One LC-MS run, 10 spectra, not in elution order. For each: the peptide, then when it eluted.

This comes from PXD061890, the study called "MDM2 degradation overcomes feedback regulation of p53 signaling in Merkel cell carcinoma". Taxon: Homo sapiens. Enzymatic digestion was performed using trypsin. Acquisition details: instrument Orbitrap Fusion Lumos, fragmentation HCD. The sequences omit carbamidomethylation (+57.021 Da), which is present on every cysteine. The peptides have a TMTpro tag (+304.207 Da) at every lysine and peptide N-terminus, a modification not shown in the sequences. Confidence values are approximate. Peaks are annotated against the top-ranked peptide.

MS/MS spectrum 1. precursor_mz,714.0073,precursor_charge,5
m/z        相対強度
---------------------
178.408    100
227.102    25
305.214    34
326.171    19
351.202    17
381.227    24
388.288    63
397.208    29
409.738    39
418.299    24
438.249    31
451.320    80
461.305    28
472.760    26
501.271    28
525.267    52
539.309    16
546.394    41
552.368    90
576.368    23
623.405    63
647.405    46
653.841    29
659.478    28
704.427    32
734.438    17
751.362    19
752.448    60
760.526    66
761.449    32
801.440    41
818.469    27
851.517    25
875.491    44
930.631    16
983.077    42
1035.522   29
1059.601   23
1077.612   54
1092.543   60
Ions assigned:
y1+ 451.320
y2+ 552.368
y3+ 623.405
y4+ 752.448
y5+ 851.517
y7+ 1077.612
y7++ 539.309
y12++ 801.440
b1+ 418.299
b3+ 576.368
b4+ 647.405
b5+ 704.427
b6+ 761.449
b7+ 818.469
b8+ 875.491
b9+ 1035.522
b10+ 1092.543
b15++ 983.077
y4-H2O+ 734.438
y7-H2O+ 1059.601
PE internal 227.102
PEV internal 326.171
PGLE internal 397.208
PGLEQ internal 525.267
LK internal 546.394
LLK internal 659.478
TLLK internal 760.526
intact tag 305.214
Sequence: LTGAGGGGCGITLLKPGLEQPEVEATK (0.99)
Recorded at 72.7 min

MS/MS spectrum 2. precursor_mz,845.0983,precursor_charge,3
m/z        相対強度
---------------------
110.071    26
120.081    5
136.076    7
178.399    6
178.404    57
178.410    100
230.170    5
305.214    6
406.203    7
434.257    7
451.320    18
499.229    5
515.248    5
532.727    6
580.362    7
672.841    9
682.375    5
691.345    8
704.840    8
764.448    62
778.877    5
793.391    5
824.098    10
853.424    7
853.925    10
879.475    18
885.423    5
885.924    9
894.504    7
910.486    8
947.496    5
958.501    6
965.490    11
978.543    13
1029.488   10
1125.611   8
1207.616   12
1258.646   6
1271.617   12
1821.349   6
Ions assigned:
y1+ 451.320
y2+ 580.362
y4+ 764.448
y5+ 879.475
y6+ 978.543
y7+ 1125.611
b1+ 434.257
b3+ 682.375
b6+ 1029.488
b8+ 1271.617
b9++ 704.840
b12++ 885.423
b6-CH4SO+ 965.490
b8-CH4SO+ 1207.616
HFVD internal 499.229
imm H 110.071
imm F 120.081
intact tag 305.214
b12++ M+1 885.924
Sequence: EFTM(ox)AEIEHFVDPSEK (0.99)
Recorded at 64.3 min

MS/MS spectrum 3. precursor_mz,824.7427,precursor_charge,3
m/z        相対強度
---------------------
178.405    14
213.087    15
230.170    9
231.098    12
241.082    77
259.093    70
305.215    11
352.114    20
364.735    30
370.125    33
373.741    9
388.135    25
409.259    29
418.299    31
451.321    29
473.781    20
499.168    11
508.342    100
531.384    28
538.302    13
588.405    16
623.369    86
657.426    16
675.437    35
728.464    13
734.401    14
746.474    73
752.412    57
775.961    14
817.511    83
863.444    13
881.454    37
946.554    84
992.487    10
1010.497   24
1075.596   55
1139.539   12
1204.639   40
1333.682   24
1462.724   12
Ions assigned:
y1+ 451.321
y2+ 508.342
y3+ 623.369
y4+ 752.412
y5+ 881.454
y6+ 1010.497
y7+ 1139.539
b1+ 418.299
b2+ 531.384
b3+ 588.405
b4+ 675.437
b5+ 746.474
b6+ 817.511
b7+ 946.554
b8+ 1075.596
b9+ 1204.639
b10+ 1333.682
b11+ 1462.724
y4-H2O+ 734.401
y5-H2O+ 863.444
y6-H2O+ 992.487
b4-H2O+ 657.426
b5-H2O+ 728.464
EE-CO internal 231.098
EE-H2O internal 241.082
EE internal 259.093
EEE-H2O internal 370.125
EEE internal 388.135
intact tag 305.215
Sequence: LLGSAAEEEEEEEEDGK (0.99)
Recorded at 39.2 min

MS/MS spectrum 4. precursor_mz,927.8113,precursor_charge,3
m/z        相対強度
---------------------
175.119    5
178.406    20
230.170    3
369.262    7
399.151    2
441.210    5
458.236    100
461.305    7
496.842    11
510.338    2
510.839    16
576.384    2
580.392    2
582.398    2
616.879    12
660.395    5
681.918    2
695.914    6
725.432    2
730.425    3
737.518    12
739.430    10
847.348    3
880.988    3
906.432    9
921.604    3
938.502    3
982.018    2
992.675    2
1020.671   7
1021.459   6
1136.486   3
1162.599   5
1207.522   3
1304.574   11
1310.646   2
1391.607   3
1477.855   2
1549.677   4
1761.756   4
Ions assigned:
y1+ 175.119
y4+ 458.236
y8+ 906.432
y9+ 1021.459
y10+ 1136.486
y11+ 1207.522
y12+ 1304.574
y13+ 1391.607
y15+ 1549.677
y17+ 1761.756
b1+ 737.518
b1++ 369.262
b3+ 921.604
b3++ 461.305
b4+ 1020.671
b4++ 510.839
b6++ 616.879
b7++ 660.395
b8++ 695.914
b9+ 1477.855
b9++ 739.430
b12++ 880.988
b13++ 938.502
b14++ 982.018
b17++ 1162.599
y4-NH3+ 441.210
b9-H2O++ 730.425
a4+ 992.675
PADD internal 399.151
Sequence: KPSVPDSASPADDSFVDPGER (0.99)
Recorded at 36.7 min

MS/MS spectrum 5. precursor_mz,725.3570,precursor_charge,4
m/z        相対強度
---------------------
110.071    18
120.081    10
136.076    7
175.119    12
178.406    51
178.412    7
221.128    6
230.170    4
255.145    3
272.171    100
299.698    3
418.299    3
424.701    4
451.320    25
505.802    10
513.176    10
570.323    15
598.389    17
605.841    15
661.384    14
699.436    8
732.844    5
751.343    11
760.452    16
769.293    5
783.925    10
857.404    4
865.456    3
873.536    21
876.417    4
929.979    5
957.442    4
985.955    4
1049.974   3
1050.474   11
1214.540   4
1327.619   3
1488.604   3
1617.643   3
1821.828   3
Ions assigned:
y1+ 175.119
y2+ 272.171
b1+ 418.299
b3+ 661.384
b4+ 760.452
b5+ 873.536
b6++ 505.802
b7++ 570.323
b8++ 605.841
b11++ 783.925
b12++ 865.456
b13++ 929.979
b20+++ 876.417
y2-NH3+ 255.145
HMED internal 513.176
imm H 110.071
imm Y 136.076
Sequence: LQDVLHEALQDYEAGQHMEDPR (0.99)
Recorded at 80.9 min

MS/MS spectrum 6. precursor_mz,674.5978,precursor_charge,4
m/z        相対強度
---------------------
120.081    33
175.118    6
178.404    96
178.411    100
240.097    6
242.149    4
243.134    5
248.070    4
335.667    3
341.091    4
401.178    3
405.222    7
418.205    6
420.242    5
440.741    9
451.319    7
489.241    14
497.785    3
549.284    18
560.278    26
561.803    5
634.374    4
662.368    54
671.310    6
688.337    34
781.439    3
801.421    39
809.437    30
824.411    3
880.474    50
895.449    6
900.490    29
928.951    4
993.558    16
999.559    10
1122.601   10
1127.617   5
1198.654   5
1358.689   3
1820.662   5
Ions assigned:
y1+ 175.118
y3+ 418.205
y4+ 489.241
y5+ 560.278
y6+ 688.337
y7+ 801.421
y8+ 900.490
y9+ 999.559
y10+ 1127.617
y11+ 1198.654
y12+ 1358.689
b1+ 420.242
b2+ 549.284
b3+ 662.368
b4+ 809.437
b5+ 880.474
b6+ 993.558
b7+ 1122.601
y3-NH3+ 401.178
y6-NH3+ 671.310
y6-H2O++ 335.667
a3+ 634.374
a4+ 781.439
LQ internal 242.149
EL internal 243.134
SC internal 248.070
imm F 120.081
Sequence: DELFALEQSCAQVVLQAANER (0.99)
Recorded at 85.3 min

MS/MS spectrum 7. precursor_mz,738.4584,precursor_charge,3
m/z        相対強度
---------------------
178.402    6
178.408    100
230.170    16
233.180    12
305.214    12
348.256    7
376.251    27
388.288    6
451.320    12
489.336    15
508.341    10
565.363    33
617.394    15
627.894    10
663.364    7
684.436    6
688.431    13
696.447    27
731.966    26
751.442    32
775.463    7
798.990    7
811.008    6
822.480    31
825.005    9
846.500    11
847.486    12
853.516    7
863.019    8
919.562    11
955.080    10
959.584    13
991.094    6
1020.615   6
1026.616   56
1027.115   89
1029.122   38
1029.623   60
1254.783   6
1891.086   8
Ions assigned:
y1+ 451.320
y2+ 508.341
y3+ 565.363
y4+ 751.442
y5+ 822.480
y6+ 1254.783
y6++ 627.894
y7++ 684.436
y10++ 798.990
y11++ 863.019
y12++ 919.562
b1+ 376.251
b2+ 489.336
b3+ 617.394
b4+ 688.431
b5+ 775.463
b6+ 846.500
b7+ 959.584
b8++ 696.447
b9++ 731.966
b10++ 825.005
b11++ 853.516
a1+ 348.256
intact tag 305.214
Sequence: ALQASALKAWGGK (0.99)
Recorded at 53.7 min

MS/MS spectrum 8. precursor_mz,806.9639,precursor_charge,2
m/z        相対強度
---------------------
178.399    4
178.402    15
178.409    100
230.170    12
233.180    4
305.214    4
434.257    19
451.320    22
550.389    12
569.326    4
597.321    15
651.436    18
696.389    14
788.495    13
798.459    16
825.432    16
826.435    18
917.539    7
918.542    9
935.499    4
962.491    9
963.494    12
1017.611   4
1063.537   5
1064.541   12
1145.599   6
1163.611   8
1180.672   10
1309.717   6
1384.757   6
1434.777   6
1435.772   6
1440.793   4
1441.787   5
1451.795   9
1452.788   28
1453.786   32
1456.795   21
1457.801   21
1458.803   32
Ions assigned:
y1+ 451.320
y2+ 550.389
y3+ 651.436
y4+ 788.495
y5+ 917.539
b1+ 434.257
b2+ 597.321
b3+ 696.389
b4+ 825.432
b5+ 962.491
b6+ 1063.537
a2+ 569.326
intact tag 305.214
Sequence: EYVEHTVK (0.99)
Recorded at 15.0 min

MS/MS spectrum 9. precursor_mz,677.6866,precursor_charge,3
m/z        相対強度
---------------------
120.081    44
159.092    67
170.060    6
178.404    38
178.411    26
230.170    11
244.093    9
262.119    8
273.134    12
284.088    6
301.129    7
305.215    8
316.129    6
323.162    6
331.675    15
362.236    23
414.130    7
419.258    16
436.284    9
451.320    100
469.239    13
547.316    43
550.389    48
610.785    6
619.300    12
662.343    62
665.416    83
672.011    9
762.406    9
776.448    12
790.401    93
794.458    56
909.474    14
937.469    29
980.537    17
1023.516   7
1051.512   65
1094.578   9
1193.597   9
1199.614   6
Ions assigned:
y1+ 451.320
y2+ 550.389
y3+ 665.416
y4+ 794.458
y5+ 980.537
y6+ 1094.578
b1+ 362.236
b2+ 419.258
b3+ 547.316
b4+ 662.343
b5+ 790.401
b6+ 937.469
b7+ 1051.512
y4-H2O+ 776.448
a5+ 762.406
a6+ 909.474
a7+ 1023.516
parent-NH3+++ 672.011
QD internal 244.093
FN internal 262.119
NW-CO internal 273.134
NW internal 301.129
WE internal 316.129
imm F 120.081
imm W 159.092
intact tag 305.215
Sequence: GGQDQFNWEDVK (0.99)
Recorded at 45.4 min

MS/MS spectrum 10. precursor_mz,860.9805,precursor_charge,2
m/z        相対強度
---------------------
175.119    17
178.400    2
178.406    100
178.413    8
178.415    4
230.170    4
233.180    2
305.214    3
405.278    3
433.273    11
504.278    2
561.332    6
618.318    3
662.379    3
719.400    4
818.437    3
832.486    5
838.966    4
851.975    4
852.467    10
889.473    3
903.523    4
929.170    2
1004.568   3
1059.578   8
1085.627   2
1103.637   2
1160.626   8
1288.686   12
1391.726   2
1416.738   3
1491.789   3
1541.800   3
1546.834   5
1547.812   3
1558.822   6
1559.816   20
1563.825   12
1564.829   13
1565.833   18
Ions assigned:
y1+ 175.119
y4+ 504.278
y5+ 618.318
y7+ 818.437
y8+ 889.473
y10+ 1059.578
y11+ 1160.626
y12+ 1288.686
b1+ 433.273
b2+ 561.332
b3+ 662.379
b4+ 719.400
b5+ 832.486
b6+ 903.523
b7+ 1004.568
b8+ 1103.637
b12+ 1546.834
b8-H2O+ 1085.627
a1+ 405.278
parent-H2O++ 851.975
parent-NH3++ 852.467
intact tag 305.214
Sequence: QQTGLATVNTLDR (0.99)
Recorded at 25.3 min